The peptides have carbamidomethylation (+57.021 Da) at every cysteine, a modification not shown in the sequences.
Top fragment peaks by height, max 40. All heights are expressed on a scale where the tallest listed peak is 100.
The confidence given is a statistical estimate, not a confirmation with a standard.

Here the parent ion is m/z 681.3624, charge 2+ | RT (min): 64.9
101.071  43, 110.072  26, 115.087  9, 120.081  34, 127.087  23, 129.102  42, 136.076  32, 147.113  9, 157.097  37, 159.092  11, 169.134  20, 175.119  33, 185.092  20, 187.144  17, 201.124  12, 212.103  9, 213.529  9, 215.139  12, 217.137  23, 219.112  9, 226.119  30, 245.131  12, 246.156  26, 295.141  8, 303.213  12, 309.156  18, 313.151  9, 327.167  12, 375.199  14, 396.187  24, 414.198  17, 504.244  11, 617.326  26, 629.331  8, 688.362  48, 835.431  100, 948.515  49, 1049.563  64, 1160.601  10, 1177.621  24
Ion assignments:
101.071: immonium Q
120.081: immonium F
157.097: a2
175.119: y1
185.092: b2
187.144: int. TL-CO
215.139: int. TL
219.112: int. FA
226.119: int. PQ
246.156: y2
295.141: b3-H2O
309.156: int. PQT-H2O
313.151: b3
327.167: int. PQT
375.199: y3
396.187: b4-H2O
414.198: b4
504.244: y4
617.326: y5
629.331: y11-NH3^2
688.362: y6
835.431: y7
948.515: y8
1049.563: y9
1160.601: y10-NH3
1177.621: y10
Shortlist:
1. SPQTLFALEEAR - 90%
Modified residues: none
Monoisotopic mass: 1360.6987 Da
Matched intensity: 74%
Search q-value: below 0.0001
Residues the ladder does not order: S1-P2

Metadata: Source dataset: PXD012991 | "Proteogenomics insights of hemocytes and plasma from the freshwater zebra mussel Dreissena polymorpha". Sample origin: Dreissena polymorpha. Protease: trypsin. Instrument for these spectra: Q Exactive.